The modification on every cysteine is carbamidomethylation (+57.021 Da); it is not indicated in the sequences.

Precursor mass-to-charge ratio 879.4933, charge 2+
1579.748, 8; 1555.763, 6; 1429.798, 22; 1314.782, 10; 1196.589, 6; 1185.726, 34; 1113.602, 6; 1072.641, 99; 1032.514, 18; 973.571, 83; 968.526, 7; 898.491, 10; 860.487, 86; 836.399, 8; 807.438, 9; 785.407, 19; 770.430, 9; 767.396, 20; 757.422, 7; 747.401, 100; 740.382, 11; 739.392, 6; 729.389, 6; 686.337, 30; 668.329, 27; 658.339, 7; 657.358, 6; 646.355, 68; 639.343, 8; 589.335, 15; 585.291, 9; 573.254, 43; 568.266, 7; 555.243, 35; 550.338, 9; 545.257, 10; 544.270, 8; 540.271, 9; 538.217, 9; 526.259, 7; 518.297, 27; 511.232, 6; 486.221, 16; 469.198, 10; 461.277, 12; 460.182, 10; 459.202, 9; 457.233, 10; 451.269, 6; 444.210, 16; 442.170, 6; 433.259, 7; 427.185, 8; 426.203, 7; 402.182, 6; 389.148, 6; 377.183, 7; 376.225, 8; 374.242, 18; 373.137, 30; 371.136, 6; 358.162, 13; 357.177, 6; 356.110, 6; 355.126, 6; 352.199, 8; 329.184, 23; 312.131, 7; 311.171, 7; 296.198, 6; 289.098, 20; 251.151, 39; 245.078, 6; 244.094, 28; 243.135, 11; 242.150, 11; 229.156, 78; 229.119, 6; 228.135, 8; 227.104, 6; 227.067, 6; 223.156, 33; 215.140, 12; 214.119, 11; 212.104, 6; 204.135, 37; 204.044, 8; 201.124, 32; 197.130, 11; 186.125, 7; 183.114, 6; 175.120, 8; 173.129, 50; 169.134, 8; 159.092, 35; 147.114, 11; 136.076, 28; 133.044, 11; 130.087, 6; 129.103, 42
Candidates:
  SIQDEIVLITGAGSGIGK (confidence 99%)
Mods: none
Chemical formula: C76H132N20O27
Calculated monoisotopic mass: 1756.9571 Da
Error: +8.5 ppm
Intensity explained: 67%
Taxon: Nematostella vectensis
Precursor neutral mass: 1756.972 Da
Residues the ladder does not order: S1-I2, G15-I16
Ion assignments: 147.114 y1; 204.135 y2; 374.242 y4; 461.277 y5; 518.297 y6; 589.335 y7; 646.355 y8; 747.401 y9; 860.487 y10; 973.571 y11; 1072.641 y12; 1185.726 y13; 1429.798 y15; 201.124 b2; 329.184 b3; 444.210 b4; 573.254 b5; 686.337 b6; 785.407 b7; 898.491 b8; 129.103 y1-H2O; 130.087 y1-NH3; 186.125 y2-H2O; 729.389 y9-H2O; 770.430 y16-H2O++; 183.114 b2-H2O; 311.171 b3-H2O; 426.203 b4-H2O; 427.185 b4-NH3; 555.243 b5-H2O; 668.329 b6-H2O; 767.396 b7-H2O; 173.129 a2; 545.257 a5; 658.339 a6; 197.130 int. IT-H2O; 215.140 int. IT; 227.067 int. DE-H2O; 228.135 int. GIG; 242.150 int. IQ; 243.135 int. EI; 244.094 int. QD; 245.078 int. DE; 355.126 int. QDE-H2O; 357.177 int. IQD; 358.162 int. DEI; 373.137 int. QDE; 457.233 int. DEIV; 486.221 int. IQDE

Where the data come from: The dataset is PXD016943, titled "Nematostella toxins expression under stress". The material is from Nematostella vectensis. Digest: trypsin. Which instrument and fragmentation? Q Exactive and HCD.